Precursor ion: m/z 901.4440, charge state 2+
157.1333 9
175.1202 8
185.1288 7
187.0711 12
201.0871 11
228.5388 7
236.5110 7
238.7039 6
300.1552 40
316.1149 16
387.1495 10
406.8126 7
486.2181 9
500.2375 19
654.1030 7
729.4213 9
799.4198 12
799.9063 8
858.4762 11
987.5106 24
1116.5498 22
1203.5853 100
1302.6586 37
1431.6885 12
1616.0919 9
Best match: LADAEVSEEEQNNLLK
Reliability: 99%
Molecular formula: C75H124N20O31; Calculated mass: 1800.8741 Da; Mass error: -0.4 ppm; Bond coverage: 9 of 15; Order not shown by the fragments: L1-A2, Q11-K16
Annotated peaks:
m/z 1203.5853: y10
m/z 300.1552: b3
m/z 1302.6586: y11
m/z 987.5106: y8
m/z 1116.5498: y9
m/z 500.2375: b5
m/z 316.1149: int(DAE)
m/z 187.0711: int(AD)
m/z 1431.6885: y12
m/z 858.4762: y7
m/z 201.0871: int(AE)
m/z 387.1495: int(EEQ)
m/z 729.4213: y6
m/z 157.1333: a2
m/z 185.1288: b2

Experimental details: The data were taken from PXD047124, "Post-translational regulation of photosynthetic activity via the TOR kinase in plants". Derived from Nicotiana benthamiana. Sample details: material: leaf; treatment: biotin labelling; extract: streptavidin enrichment of biotinylated proteins. Enzymatic digestion was performed using trypsin. Fragment spectra were generated by HCD and measured on Q Exactive.